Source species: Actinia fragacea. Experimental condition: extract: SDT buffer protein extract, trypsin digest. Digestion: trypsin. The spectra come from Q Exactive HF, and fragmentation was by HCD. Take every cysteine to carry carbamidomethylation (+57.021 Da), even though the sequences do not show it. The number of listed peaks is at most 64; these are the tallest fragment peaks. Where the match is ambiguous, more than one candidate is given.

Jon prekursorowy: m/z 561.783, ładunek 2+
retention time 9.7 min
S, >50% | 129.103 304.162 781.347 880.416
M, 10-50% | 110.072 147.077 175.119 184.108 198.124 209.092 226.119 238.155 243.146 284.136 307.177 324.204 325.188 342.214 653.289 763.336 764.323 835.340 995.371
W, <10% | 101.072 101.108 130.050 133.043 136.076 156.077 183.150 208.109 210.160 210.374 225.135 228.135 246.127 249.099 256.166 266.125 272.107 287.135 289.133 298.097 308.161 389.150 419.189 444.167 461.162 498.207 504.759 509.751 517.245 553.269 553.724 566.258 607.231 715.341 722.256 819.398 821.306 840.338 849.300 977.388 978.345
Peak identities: [(880.416, "y7"), (304.162, "y2"), (781.347, "y6"), (226.119, "b2-NH3"), (243.146, "b2"), (653.289, "y5"), (342.214, "b3"), (175.119, "y1"), (764.323, "y6-NH3"), (763.336, "y6-H2O"), (325.188, "b3-NH3"), (324.204, "b3-H2O"), (225.135, "b2-H2O"), (504.759, "y8^2"), (419.189, "y3"), (566.258, "y4"), (553.269, "parent-NH3^2"), (287.135, "y2-NH3"), (101.072, "immonium Q"), (819.398, "b7"), (101.108, "immonium K"), (228.135, "internal VQ")]
Best match: NKVQSFDER, high
PTMs: none; Chemical formula: C47H75N15O17; Theoretical neutral mass: 1121.5465 Da; Share of listed intensity explained: 54%; Bond coverage: 8 of 8; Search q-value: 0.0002; Protein: Major antigen-like (LOC116302485, A0A6P8ILG1); Position in protein: 864-872; Measured neutral mass: 1121.551 Da